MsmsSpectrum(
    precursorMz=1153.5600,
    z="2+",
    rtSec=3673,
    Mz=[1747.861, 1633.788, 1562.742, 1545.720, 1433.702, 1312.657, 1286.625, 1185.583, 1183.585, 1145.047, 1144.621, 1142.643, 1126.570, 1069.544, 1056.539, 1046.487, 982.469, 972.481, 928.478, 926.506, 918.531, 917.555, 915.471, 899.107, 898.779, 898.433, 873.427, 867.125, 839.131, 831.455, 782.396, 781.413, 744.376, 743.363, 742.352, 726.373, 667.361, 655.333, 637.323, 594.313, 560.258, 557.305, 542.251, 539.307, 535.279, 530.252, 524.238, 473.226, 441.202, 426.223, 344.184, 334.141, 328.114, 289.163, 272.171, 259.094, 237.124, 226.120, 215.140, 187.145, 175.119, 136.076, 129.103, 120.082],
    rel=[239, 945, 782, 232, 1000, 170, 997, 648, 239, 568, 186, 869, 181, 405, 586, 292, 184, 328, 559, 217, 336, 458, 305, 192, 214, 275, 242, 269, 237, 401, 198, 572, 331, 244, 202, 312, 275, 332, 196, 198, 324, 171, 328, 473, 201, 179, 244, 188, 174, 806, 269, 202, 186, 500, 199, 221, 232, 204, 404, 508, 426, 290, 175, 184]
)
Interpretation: TIEESLAEFTEQFNQLHNR
Posterior probability: 99%
PTMs: none | Calculated mass: 2305.0975 Da | Error: +3.4 ppm | Cleavages seen: 17 of 18 | Protein's organism: Homo sapiens | Precursor neutral mass: 2305.105 Da | Order not fixed by the main ion series: T1-I2
Ion assignments: y11 at 1433.702 | y10 at 1286.625 | y13 at 1633.788 | y3 at 426.223 | y12 at 1562.742 | y9 at 1185.583 | y8 at 1056.539 | y6 at 781.413 | precursor-NH3^2+ at 1145.047 | y7 at 928.478 | a2 at 187.145 | y2 at 289.163 | y4 at 539.307 | y1 at 175.119 | b2 at 215.140 | b6-H2O at 655.333 | b7 at 744.376 | b5-H2O at 542.251 | b5 at 560.258 | b7-H2O at 726.373 | y17^2+ at 1046.487 | y5 at 667.361 | b3 at 344.184 | b8 at 873.427 | y12-NH3 at 1545.720 | int EE at 259.094 | b4 at 473.226 | Imm-F at 120.082

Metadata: This one is from Homo sapiens. These are HCD spectra.